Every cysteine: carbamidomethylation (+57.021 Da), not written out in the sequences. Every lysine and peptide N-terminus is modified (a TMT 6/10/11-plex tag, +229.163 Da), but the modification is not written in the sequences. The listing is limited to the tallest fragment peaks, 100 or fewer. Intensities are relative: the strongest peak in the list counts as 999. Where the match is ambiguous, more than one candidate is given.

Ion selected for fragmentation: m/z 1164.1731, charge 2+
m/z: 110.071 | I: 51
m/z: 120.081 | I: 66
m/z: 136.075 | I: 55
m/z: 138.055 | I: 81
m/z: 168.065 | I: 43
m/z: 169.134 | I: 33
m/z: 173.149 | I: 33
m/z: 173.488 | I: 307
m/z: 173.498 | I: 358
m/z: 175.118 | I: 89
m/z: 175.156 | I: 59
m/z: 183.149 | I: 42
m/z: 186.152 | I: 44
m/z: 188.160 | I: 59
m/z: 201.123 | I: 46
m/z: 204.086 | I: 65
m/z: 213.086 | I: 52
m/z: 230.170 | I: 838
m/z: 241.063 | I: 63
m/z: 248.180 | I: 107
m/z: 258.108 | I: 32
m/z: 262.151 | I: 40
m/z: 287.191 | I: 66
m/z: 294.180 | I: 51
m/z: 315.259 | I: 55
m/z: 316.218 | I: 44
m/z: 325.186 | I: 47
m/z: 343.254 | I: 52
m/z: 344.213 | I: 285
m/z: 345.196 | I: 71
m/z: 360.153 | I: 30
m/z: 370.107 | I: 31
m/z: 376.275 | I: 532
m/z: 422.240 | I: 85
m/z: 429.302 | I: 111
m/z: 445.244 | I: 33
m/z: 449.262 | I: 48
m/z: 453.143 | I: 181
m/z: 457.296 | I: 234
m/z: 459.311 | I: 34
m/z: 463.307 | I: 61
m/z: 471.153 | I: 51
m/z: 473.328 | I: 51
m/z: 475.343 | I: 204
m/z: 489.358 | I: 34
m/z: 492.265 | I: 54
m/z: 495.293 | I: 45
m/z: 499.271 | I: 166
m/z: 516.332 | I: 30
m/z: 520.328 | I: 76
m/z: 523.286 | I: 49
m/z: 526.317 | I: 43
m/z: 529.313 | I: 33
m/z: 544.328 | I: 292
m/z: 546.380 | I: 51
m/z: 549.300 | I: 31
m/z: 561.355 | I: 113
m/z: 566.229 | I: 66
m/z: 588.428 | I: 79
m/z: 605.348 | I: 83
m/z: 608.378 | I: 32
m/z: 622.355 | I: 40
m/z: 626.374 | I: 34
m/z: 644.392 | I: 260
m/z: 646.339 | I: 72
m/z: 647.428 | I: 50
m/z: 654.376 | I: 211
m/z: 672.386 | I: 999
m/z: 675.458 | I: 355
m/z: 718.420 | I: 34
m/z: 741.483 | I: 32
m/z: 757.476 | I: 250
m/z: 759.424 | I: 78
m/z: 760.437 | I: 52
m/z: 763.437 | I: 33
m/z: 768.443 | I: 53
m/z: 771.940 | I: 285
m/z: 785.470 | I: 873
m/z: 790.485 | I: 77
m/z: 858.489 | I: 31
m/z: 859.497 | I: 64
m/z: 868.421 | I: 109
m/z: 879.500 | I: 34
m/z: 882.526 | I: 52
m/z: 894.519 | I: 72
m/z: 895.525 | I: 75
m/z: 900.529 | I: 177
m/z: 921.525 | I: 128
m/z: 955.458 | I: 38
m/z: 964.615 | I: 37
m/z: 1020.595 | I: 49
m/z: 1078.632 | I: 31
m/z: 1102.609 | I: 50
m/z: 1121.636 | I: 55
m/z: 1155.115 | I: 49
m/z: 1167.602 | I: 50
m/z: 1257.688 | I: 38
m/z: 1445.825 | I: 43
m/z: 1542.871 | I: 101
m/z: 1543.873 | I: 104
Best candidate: NLSQLPPVQTVMDSLVK, firm, 99%
PTMs: only the fixed ones | Monoisotopic mass: 2326.3336 Da | Error: -0.8 ppm | Bonds covered: 14 of 16 | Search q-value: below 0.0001 | Order not shown by the fragments: P7-Q9
Ions assigned: 376.275 = y1; 475.343 = y2; 588.428 = y3; 675.458 = y4; 790.485 = y5; 921.525 = y6; 1020.595 = y7; 1121.636 = y8; 1445.825 = y11; 1542.871 = y12; 771.940 = y12++; 344.213 = b1; 457.296 = b2; 544.328 = b3; 672.386 = b4; 785.470 = b5; 882.526 = b6; 526.317 = b3-H2O; 654.376 = b4-H2O; 768.443 = b5-NH3; 316.218 = a1; 429.302 = a2; 516.332 = a3; 644.392 = a4; 757.476 = a5; 201.123 = int. LS; 294.180 = int. PPV; 325.186 = int. PVQ; 422.240 = int. PPVQ; 523.286 = int. PPVQT; 622.355 = int. PPVQTV; 230.170 = intact tag; 1543.873 = y12 iso1

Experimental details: Species of origin: Sus scrofa domesticus. Experimental condition: strain: Large White; material: myocardial tissue. The peptides come from proteins digested with trypsin. The measurements used Orbitrap Fusion as the mass spectrometer and HCD for fragmentation.